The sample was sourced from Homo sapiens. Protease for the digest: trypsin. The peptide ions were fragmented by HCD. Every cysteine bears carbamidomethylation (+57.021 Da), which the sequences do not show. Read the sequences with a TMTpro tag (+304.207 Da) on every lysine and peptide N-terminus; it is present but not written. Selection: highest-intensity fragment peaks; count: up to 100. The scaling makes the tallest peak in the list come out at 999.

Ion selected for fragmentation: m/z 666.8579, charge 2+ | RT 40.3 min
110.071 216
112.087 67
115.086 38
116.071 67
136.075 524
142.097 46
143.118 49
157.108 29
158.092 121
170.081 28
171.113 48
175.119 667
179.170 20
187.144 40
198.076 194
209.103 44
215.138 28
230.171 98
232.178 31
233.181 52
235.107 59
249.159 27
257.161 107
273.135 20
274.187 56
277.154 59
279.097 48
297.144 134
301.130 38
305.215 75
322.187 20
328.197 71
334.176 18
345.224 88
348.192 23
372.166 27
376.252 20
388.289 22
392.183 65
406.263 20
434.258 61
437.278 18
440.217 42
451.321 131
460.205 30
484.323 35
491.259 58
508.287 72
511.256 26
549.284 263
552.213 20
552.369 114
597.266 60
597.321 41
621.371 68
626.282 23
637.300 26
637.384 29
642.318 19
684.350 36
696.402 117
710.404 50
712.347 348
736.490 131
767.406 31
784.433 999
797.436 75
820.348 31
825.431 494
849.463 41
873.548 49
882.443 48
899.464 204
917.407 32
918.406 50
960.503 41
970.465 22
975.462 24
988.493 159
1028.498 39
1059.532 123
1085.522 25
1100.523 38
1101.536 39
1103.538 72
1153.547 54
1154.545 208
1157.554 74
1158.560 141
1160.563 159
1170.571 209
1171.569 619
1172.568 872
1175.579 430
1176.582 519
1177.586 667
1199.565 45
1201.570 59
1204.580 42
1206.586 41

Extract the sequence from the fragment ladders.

The uncharged mass of the precursor at m/z 666.8579 (2+) is 1331.701 Da.

Reading from the C-terminal end, the y series starts at water plus a proton (19.018):
y1 175.119: +156.101 = R
y2 274.187: +99.068 = V
y3 345.224: +71.037 = A
y4 508.287: +163.063 = Y
y5 621.371: +113.084 = L/I
y6 784.433: +163.062 = Y
y7 899.464: +115.031 = D
The last y ion falls 433.24 short of MH+, which corresponds to E with the terminal +304.21

Beginning at a proton (1.007), read the b ions from the N-terminus:
b1 434.258: +433.251 = E with the terminal +304.21
b2 549.284: +115.026 = D
b3 712.347: +163.063 = Y
b4 825.431: +113.084 = L/I
b5 988.493: +163.062 = Y
b6 1059.532: +71.039 = A
From the last b ion up to MH+ less water: 255.17 = tentatively R + V, order unknown

So the match is EDYLYAVR, and its mass works out to 1331.705 Da. The ladders do not distinguish L from I.

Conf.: almost certain
Ion assignments: 175.119 y1+ | 274.187 y2+ | 345.224 y3+ | 508.287 y4+ | 621.371 y5+ | 784.433 y6+ | 899.464 y7+ | 434.258 b1+ | 549.284 b2+ | 712.347 b3+ | 825.431 b4+ | 988.493 b5+ | 1059.532 b6+ | 157.108 y1-H2O+ | 158.092 y1-NH3+ | 257.161 y2-NH3+ | 328.197 y3-NH3+ | 491.259 y4-NH3+ | 767.406 y6-NH3+ | 882.443 y7-NH3+ | 406.263 a1+ | 684.350 a3+ | 797.436 a4+ | 960.503 a5+ | 334.176 internal YAV | 348.192 internal LYA | 392.183 internal DYL | 440.217 internal YLY | 511.256 internal YLYA | 112.087 Imm-R-NH3 | 136.075 Imm-Y | 305.215 whole tag